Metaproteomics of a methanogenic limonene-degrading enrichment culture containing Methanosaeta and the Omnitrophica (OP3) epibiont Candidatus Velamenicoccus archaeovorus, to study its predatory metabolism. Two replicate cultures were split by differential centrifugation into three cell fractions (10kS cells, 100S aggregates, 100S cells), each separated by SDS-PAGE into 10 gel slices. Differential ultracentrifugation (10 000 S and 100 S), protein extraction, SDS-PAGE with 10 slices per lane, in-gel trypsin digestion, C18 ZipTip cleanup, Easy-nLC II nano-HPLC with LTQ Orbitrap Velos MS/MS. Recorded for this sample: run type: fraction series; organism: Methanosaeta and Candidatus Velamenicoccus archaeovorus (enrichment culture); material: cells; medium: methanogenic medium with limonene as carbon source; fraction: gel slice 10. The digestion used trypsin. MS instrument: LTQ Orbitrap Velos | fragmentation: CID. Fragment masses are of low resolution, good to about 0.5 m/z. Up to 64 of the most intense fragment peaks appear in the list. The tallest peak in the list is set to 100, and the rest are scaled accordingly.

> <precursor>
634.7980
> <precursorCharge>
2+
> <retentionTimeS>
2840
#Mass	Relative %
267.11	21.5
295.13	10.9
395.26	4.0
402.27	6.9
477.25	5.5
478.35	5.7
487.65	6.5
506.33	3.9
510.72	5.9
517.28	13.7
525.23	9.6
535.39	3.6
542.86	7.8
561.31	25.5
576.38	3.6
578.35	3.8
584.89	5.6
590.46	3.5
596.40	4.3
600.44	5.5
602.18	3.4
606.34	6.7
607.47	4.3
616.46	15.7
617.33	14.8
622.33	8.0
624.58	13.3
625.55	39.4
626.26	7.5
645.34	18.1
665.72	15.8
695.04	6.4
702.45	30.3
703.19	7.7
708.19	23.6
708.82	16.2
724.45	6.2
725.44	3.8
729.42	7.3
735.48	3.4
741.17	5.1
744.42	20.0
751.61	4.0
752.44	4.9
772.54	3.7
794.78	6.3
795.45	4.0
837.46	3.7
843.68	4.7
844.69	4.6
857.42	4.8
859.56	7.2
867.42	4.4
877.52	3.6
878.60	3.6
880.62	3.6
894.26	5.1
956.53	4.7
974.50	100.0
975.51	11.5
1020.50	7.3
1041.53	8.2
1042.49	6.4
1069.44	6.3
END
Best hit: FFN(+0.98)DVQDLNR (prob. 99%)
Share of listed intensity explained: 46% | Backbone bonds with an ion: 6 of 9 | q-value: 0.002
Explained peaks: 974.50 = y8 | 625.55 = parent-H2O 2+ | 561.31 = y9 2+ | 267.11 = a2 | 744.42 = y6 | 645.34 = y5 | 517.28 = y4 | 975.51 = y8 M+1 | 295.13 = b2 | 525.23 = b4 | 402.27 = y3 | 606.34 = b5-H2O | 752.44 = b6 | 956.53 = y8-H2O | 867.42 = b7